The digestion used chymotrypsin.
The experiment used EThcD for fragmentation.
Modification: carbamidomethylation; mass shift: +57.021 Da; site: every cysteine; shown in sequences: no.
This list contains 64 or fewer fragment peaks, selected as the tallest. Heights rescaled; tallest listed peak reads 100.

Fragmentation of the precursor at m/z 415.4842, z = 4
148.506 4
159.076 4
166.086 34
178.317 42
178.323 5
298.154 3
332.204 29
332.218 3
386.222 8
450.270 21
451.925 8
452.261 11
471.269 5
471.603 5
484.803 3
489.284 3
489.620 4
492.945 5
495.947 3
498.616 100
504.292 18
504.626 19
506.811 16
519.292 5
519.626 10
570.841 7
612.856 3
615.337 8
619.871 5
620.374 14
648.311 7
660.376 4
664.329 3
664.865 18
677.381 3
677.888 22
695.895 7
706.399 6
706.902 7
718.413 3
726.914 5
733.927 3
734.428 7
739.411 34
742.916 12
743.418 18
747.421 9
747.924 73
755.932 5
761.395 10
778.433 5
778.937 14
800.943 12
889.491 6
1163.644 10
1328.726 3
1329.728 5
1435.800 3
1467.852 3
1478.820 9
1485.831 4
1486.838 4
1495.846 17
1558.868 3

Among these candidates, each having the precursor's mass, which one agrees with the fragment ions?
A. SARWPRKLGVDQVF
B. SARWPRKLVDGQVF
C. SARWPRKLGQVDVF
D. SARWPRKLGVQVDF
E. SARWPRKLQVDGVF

E (SARWPRKLQVDGVF). Count the b, y, c and z ions that match: 22 for A, 22 for B, 22 for C, 20 for D and 26 for E.

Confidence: confident
Peak assignments:
159.076  b(2)+
166.086  y(1)+
298.154  b(3)-NH3+
332.204  c(3)+
386.222  c(6)++
450.270  c(7)++
452.261  c(11)+++
471.269  c(12)+++
471.603  c(12)+++ M+1
498.616  b(13)+++
504.292  c(13)+++
504.626  c(13)+++ M+1
506.811  c(8)++
519.292  z(13)+++
570.841  c(9)++
615.337  c(5)+
620.374  c(10)++
648.311  z(6)+
660.376  b(11)-H2O++
664.329  y(6)+
664.865  z(11)++
677.888  c(11)++
706.399  c(12)++
706.902  c(12)++ M+1
742.916  z(12)++
743.418  z(12)++ M+1
747.421  b(13)++
755.932  c(13)++
761.395  z(7)+
778.433  z(13)++
889.491  z(8)+
1328.726  z(11)+
1329.728  z(11)+H+
1485.831  z(12)+H+
1486.838  z(12)+H+ M+1